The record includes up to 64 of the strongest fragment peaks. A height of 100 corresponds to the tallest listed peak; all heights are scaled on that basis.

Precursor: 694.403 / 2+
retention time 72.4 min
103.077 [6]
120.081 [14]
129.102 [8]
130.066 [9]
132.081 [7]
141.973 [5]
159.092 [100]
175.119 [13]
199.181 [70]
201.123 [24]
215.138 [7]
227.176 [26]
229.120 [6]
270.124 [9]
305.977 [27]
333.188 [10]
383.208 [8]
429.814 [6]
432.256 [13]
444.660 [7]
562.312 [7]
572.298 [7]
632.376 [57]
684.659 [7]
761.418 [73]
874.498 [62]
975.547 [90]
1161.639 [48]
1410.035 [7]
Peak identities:
| m/z | ion |
|---|---|
| 175.119 | y1 +R |
| 333.188 | y3 +TG |
| 432.256 | y4 +V |
| 632.376 | y6 +SL |
| 761.418 | y7 +E |
| 874.498 | y8 +L |
| 975.547 | y9 +T |
| 227.176 | b2 +LL |
| 199.181 | a2 |
| 201.123 | internal SL |
| 215.138 | internal TL |
| 159.092 | Imm-W |
Top candidate: LLWTLESLVTGR
Match probability: 99%
Other possibilities: none found
PTMs: none
Elemental formula: C64H106N16O18
Share of listed intensity explained: 74%
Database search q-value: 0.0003
Precursor neutral mass: 1386.791 Da
Residues whose order the peaks leave open: S7-L8, T10-G11

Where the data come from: Species sampled: Homo sapiens. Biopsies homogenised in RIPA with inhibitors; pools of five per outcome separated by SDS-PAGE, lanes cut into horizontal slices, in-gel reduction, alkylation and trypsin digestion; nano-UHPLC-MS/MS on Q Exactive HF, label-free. The sample: run type: fraction series; material: kidney cortex biopsy, pooled; fraction: gel slice 08. Protein cleavage by trypsin. MS instrument: Q Exactive HF.